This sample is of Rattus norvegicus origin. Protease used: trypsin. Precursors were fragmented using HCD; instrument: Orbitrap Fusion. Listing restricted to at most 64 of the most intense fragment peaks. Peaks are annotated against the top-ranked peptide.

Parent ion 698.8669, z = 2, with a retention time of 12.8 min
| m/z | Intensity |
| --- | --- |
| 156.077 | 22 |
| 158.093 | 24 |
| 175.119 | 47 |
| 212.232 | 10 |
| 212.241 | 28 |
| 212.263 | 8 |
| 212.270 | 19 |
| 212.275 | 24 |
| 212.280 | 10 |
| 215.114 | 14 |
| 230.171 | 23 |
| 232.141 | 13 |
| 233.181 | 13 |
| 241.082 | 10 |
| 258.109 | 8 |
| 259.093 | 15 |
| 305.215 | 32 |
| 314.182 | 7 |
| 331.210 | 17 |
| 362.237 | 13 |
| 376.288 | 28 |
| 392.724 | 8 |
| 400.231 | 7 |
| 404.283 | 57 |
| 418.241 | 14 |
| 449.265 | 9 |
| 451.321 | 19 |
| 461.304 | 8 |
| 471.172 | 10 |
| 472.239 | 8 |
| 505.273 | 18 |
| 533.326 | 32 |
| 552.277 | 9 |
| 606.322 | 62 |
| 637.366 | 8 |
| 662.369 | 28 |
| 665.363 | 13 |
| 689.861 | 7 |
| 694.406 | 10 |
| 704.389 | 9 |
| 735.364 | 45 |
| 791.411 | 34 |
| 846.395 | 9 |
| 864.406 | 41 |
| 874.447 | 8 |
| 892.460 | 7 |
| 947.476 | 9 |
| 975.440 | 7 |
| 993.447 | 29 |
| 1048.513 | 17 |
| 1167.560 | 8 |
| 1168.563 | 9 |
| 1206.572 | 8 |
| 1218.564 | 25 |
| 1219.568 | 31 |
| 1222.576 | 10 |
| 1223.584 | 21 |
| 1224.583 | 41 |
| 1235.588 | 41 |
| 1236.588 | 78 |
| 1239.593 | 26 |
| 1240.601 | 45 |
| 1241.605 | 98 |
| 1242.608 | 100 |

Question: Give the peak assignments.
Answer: y1+ 175.12; y2+ 232.14; y3+ 331.21; y4+ 418.24; y5+ 505.27; y6+ 606.32; y7+ 735.36; y8+ 864.41; y9+ 993.45; b1+ 404.28; b2+ 533.33; b3+ 662.37; b4+ 791.41; b5+ 892.46; y1-NH3+ 158.09; y2-NH3+ 215.11; y3-NH3+ 314.18; y4-H2O+ 400.23; y8-H2O+ 846.40; y9-H2O+ 975.44; b5-H2O+ 874.45; b7-H2O+ 1048.51; a1+ 376.29; precursor-H2O++ 689.86; cleaved tag 305.22

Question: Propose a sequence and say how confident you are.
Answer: (+304.21)-VEEETSSVGR, confident

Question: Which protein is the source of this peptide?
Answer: 5-azacytidine-induced protein 2 (Azi2, Q4KMA0), residues 78 to 87.

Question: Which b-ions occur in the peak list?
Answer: b1, b2, b3, b4 and b5.